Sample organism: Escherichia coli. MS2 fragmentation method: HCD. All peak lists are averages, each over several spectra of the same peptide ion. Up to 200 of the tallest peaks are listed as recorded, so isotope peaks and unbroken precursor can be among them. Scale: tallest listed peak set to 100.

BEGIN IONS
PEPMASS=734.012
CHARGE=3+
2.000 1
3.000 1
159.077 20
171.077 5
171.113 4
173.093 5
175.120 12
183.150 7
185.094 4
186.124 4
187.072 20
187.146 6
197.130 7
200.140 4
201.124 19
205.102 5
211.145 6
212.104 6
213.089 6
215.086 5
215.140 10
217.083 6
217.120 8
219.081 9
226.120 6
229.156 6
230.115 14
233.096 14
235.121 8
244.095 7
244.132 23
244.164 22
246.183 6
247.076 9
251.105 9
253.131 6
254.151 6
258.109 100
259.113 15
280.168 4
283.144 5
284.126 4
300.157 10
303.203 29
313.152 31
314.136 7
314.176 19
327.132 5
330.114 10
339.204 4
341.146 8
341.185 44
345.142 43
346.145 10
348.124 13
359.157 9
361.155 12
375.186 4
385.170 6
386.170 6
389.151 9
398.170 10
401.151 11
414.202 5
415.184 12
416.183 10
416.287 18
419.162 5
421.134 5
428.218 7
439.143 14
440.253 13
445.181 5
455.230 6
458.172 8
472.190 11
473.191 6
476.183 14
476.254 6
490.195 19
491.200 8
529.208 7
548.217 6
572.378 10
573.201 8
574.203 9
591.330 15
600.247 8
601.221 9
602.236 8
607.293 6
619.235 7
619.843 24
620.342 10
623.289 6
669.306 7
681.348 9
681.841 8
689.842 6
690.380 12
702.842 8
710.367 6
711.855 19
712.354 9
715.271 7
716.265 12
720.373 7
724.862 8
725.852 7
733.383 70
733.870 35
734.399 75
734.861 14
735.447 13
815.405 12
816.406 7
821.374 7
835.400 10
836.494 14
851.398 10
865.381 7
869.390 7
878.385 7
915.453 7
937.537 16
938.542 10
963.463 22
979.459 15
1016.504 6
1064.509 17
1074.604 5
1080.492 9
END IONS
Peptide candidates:
1) ADIDYN[+45.9877]TSEAHTTYGVIGVK (prob. 90%)
Chemical formula: C95H146N24O34S; Backbone bonds with an ion: 10 of 19; Species: Escherichia coli; Order not fixed by the main ion series: A1-D2, Y5-A10, T13-Y14, G15-V16, V19-K20
Fragment annotation: 159.077 a(2), 187.072 b(2), 229.156 y(2)-NH3, 246.183 y(2), 300.157 b(3), 303.203 y(3), 415.184 b(4), 416.287 y(4), 572.378 y(6), 836.494 y(8), 937.537 y(9), 938.542 y(9) 13C, 1074.604 y(10)